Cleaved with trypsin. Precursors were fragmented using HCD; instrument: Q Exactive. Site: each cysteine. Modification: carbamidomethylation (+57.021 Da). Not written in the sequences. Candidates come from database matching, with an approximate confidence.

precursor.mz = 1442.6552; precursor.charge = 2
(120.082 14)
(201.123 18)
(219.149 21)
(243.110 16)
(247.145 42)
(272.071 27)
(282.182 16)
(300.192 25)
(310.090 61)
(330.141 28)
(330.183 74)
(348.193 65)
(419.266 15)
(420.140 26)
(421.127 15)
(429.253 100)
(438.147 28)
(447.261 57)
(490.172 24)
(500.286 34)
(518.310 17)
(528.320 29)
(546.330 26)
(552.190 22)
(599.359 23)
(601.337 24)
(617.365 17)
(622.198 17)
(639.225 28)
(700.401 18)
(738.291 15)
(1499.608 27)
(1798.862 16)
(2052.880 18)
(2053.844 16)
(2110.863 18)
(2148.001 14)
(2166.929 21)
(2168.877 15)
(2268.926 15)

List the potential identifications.
FVTVVATGGPDNQVHFEGYQVSNQCM
Posterior probability: 0.99
Could also be: none

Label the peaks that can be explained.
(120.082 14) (immonium F)
(201.123 18) (VT internal)
(219.149 21) (a2)
(243.110 16) (NQ internal)
(247.145 42) (b2)
(272.071 27) (?)
(282.182 16) (VTV-H2O internal)
(300.192 25) (VTV internal)
(310.090 61) (y2)
(330.141 28) (SNQ internal)
(330.183 74) (b3-H2O)
(348.193 65) (b3)
(419.266 15) (a4)
(420.140 26) (y3-H2O)
(421.127 15) (y3-NH3)
(429.253 100) (b4-H2O)
(438.147 28) (y3)
(447.261 57) (b4)
(490.172 24) (SNQC internal)
(500.286 34) (?)
(518.310 17) (?)
(528.320 29) (b5-H2O)
(546.330 26) (b5)
(552.190 22) (y4)
(599.359 23) (b6-H2O)
(601.337 24) (?)
(617.365 17) (b6)
(622.198 17) (y5-NH3)
(639.225 28) (y5)
(700.401 18) (b7-H2O)
(738.291 15) (y6)
(1499.608 27) (y12)
(1798.862 16) (?)
(2052.880 18) (?)
(2053.844 16) (?)
(2110.863 18) (?)
(2148.001 14) (?)
(2166.929 21) (?)
(2168.877 15) (?)
(2268.926 15) (?)

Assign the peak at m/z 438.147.
You are looking at y3 at m/z 438.147, which corresponds to the last 3 residues (QCM), charge 1+.